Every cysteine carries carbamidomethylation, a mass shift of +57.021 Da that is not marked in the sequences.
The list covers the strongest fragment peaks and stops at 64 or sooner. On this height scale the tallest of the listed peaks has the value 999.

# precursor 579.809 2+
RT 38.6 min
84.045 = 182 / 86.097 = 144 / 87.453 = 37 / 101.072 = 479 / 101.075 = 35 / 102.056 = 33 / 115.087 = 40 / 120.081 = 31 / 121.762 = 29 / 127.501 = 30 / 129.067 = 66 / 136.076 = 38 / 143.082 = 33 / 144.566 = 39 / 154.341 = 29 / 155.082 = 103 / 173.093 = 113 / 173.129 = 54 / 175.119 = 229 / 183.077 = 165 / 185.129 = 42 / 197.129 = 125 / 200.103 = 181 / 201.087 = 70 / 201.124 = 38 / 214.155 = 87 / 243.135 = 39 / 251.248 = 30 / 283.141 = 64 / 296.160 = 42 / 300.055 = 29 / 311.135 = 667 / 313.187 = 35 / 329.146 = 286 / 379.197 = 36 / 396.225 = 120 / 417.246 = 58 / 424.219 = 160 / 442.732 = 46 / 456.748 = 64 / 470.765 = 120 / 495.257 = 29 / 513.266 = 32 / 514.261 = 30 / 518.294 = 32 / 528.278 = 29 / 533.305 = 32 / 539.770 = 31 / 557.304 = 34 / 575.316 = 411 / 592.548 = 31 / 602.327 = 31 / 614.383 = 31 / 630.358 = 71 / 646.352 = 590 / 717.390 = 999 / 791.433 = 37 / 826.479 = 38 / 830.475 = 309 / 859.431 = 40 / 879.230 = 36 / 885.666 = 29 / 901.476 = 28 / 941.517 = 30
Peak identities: 84.045 = Imm-E-H2O, 86.097 = Imm-L/I, 101.072 = Imm-Q, 102.056 = a1, 115.087 = internal AA-CO, 129.067 = internal AG, 143.082 = internal AA, 173.093 = a2, 175.119 = y1, 183.077 = b2-H2O, 185.129 = internal IA, 200.103 = internal AQ, 201.087 = b2, 243.135 = internal LE, 311.135 = b3-H2O, 313.187 = internal AQI, 329.146 = b3, 417.246 = y3, 424.219 = b4-H2O, 470.765 = y9-H2O^2, 495.257 = b5-H2O, 513.266 = b5, 518.294 = y4, 557.304 = y5-H2O, 575.316 = y5, 646.352 = y6, 717.390 = y7, 830.475 = y8
Top hit: EAQIAAGTLER
Reliability: 99%
Elemental formula: C48H83N15O18; Theoretical neutral mass: 1157.6041 Da; Intensity explained: 77%; Bond coverage: 8 of 10; Neutral mass: 1157.603 Da; Order taken from the database: E1-A2, L9-E10

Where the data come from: The origin of the sample is Dicentrarchus labrax. Sample conditions: material: liver; time: 85 days of feeding. Proteins were proteolysed with trypsin. Data were collected on Q Exactive.